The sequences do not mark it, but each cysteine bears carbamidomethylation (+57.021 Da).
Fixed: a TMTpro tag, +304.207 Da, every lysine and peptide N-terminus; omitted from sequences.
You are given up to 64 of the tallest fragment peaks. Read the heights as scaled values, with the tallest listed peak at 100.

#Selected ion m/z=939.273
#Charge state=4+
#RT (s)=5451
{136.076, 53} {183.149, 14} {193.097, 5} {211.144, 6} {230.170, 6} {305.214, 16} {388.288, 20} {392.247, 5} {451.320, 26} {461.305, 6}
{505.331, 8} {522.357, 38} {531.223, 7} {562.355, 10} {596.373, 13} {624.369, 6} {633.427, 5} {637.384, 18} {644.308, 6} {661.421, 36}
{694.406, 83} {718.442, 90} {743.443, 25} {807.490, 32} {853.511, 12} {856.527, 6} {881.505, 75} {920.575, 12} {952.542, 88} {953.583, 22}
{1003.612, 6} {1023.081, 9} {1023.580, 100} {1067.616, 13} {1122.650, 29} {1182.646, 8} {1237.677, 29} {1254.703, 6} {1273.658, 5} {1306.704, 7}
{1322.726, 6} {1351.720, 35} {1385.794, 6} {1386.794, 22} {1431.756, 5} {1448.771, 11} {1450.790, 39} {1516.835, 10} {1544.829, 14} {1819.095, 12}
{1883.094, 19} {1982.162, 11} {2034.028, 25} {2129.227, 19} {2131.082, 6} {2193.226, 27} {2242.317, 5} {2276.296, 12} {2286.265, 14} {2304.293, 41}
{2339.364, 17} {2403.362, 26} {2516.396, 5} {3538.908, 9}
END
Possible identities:
1. SLGVGYAAVDNPIFYKPNTAM[Oxidation]LLGDAK (0.99)
Calculated monoisotopic mass: 3753.0633 Da | Cleavages seen: 22 of 26 | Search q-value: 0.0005 | Species: Rattus norvegicus | Residues the ladder does not order: F14-Y15, P17-A20
Fragment annotation:
- y1 +K, 451.32
- y2 +A, 522.36
- y3 +D, 637.38
- y4 +G, 694.41
- y5 +L, 807.49
- y6 +L, 920.58
- y7 +M[Oxidation], 1067.62
- y11, 1450.79
- y12 +K, 1883.09
- y14 +FY, 2193.23
- y16 +PI, 2403.36
- b1 +S, 392.25
- b2 +L, 505.33
- b3 +G, 562.36
- b4 +V, 661.42
- b5 +G, 718.44
- b6 +Y, 881.51
- b7 +A, 952.54
- b8 +A, 1023.58
- b9 +V, 1122.65
- b10 +D, 1237.68
- b11 +N, 1351.72
- b12 +P, 1448.77
- b16, 2304.29
- y7-CH4SO, 1003.61
- y11-CH4SO, 1386.79
- y12-CH4SO, 1819.10
- y13-CH4SO, 1982.16
- y14-CH4SO, 2129.23
- y15-CH4SO, 2242.32
- y16-CH4SO, 2339.36
- b12-NH3, 1431.76
- b13-NH3, 1544.83
- b16-H2O, 2286.27
- a4, 633.43
- a6, 853.51
- a16, 2276.30
- PI-CO internal, 183.15
- PI internal, 211.14
- PNTAM[Oxidation] internal, 531.22
- YK internal, 596.37
- PNTAM[Oxidation]L internal, 644.31
- FYK internal, 743.44
- IFYK internal, 856.53
- PIFYK internal, 953.58
- imm Y, 136.08
- intact tag, 305.21

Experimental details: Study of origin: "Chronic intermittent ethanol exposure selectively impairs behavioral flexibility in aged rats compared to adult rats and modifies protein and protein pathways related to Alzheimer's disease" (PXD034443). Material from Rattus norvegicus was analysed. Sample conditions: material: hippocampus; time: aged (70 weeks old at start); tmt mix: ethanol gavage and water gavage rats; fraction: 5. Digestion enzyme: trypsin. For these measurements the instrument was Q Exactive HF.